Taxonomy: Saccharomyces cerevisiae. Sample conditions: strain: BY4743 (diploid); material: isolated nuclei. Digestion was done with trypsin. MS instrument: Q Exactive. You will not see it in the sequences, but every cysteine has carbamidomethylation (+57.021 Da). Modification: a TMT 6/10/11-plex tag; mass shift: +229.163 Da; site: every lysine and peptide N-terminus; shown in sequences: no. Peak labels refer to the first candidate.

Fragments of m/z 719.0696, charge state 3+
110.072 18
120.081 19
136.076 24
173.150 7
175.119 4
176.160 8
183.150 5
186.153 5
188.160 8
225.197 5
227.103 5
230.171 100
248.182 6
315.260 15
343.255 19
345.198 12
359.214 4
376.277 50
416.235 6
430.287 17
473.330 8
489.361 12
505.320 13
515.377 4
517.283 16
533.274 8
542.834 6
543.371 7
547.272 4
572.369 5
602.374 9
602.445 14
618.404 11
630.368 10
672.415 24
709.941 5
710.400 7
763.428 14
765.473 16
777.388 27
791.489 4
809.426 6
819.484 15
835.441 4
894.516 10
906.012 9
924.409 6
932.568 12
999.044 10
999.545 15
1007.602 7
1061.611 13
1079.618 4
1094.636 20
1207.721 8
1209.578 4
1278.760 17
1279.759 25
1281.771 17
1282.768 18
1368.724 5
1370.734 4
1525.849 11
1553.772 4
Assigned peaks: y1 +K = 376.277, y2 +I = 489.361, y3 +I = 602.445, y11 = 1525.849, y11²⁺ = 763.428, y14²⁺ +ATI = 906.012, b1 +D = 345.198, b2 +A = 416.235, b3 +T = 517.283, b4 +I = 630.368, b12 = 1553.772, a4 = 602.374, immonium F = 120.081, intact tag = 230.171
Proposed peptides:
  DATIPTNEFVVDIIK and a sodium ion in place of a proton (+21.982 Da), position not fixed by the fragments (90%)
Precursor neutral mass: 2154.187 Da